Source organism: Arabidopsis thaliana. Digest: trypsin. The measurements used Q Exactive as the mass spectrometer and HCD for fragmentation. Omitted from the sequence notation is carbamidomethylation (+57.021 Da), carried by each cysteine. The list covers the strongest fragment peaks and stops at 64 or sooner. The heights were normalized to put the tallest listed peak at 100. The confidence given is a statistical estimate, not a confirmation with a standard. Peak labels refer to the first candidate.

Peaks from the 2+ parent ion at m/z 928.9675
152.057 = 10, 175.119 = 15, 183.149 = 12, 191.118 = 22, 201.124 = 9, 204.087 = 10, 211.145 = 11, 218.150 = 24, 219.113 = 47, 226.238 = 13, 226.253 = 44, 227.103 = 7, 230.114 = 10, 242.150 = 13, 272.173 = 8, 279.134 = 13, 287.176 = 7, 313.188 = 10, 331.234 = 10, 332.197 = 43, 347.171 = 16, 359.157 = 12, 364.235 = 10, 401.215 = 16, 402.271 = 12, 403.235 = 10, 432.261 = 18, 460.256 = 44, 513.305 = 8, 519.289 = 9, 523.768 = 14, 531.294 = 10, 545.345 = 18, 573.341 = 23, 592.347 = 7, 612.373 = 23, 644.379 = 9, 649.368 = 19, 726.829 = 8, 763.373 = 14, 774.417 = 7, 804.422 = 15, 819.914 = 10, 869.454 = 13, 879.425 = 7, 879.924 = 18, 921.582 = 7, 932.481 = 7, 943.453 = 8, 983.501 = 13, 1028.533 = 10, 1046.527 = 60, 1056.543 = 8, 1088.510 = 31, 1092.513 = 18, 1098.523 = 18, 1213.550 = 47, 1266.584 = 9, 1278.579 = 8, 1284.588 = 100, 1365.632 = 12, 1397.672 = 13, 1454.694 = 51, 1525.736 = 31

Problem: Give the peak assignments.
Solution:
  1284.588 y12
  1454.694 y14
  219.113 b2
  1213.550 y11
  460.256 b5
  332.197 b3
  1525.736 y15
  218.150 y2
  573.341 b6
  191.118 a2
  649.368 y6
  1098.523 y10
  432.261 a5
  545.345 a6
  763.373 y15++
  869.454 y8
  1397.672 y13
  242.150 int IAG
  983.501 y9
  402.271 y4
  403.235 b4
  819.914 y16++
  313.188 int AGIA
  331.234 y3
  1266.584 y12-H2O
  644.379 b7
  201.124 y2-NH3
  592.347 y5

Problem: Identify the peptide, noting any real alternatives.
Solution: AFIAGIADDNGYGW[Trp->Kynurenin]AIAK (prob. 90%)

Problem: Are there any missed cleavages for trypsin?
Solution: Zero.